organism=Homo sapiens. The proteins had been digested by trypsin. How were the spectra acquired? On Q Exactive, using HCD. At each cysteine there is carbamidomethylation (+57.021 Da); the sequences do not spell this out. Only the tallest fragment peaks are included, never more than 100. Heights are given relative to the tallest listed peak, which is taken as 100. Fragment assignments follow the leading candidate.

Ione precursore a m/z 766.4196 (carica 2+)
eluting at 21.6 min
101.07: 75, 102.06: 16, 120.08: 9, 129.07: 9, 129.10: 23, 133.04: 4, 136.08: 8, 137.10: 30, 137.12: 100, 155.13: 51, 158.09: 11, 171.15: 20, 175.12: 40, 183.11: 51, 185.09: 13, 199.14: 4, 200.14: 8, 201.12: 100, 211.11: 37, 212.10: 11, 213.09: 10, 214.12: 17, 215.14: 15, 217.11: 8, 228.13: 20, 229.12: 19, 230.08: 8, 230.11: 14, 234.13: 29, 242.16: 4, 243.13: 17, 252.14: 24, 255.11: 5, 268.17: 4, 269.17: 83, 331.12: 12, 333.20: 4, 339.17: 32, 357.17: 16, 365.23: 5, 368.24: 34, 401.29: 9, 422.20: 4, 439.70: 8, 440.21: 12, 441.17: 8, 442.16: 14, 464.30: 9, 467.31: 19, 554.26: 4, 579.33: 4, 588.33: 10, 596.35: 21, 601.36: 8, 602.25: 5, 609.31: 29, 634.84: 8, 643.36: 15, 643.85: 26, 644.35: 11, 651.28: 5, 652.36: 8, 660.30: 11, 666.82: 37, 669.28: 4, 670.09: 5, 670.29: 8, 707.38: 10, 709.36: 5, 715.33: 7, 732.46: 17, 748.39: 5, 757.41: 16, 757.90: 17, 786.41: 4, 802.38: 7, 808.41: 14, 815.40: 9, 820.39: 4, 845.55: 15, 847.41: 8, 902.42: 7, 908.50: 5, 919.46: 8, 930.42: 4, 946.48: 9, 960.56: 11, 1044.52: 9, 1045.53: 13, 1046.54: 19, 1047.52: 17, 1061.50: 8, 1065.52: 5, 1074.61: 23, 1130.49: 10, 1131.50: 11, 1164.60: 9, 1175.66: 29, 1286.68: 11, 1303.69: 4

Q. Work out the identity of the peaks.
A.
155.13: y1
269.17: y2
368.24: y3
467.31: y4
596.35: y5
732.46: y6
845.55: y7
960.56: y8
1074.61: y9
1175.66: y10
588.33: y10^2+
652.36: y11^2+
229.12: b2
357.17: b3
1065.52: b9
1164.60: b10
137.12: y1-18
252.14: y2-17
579.33: y5-17
1286.68: y11-17
643.36: y11-18^2+
643.85: y11-17^2+
211.11: b2-18
339.17: b3-18
440.21: b4-18
554.26: b5-18
669.28: b6-18
919.46: b8-17
1047.52: b9-18
102.06: a1
201.12: a2
757.41: p-18^2+
757.90: p-17^2+
171.15: internal VV-28
199.14: internal VV
200.14: internal VQ-28
212.10: internal QT-18
214.12: internal VN
228.13: internal VQ
230.08: internal ND
230.11: internal QT
331.12: internal TND
365.23: internal DLK[+8.0142]
464.30: internal K[+8.0142]EVV
101.07: Q immonium

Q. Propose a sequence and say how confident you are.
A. EVQTNDLK[+8.0142]EVVNK[+8.0142]
Posterior probability: 99%

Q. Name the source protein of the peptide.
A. Small ribosomal subunit protein eS1 (RPS3A, P61247), residues 175 to 187.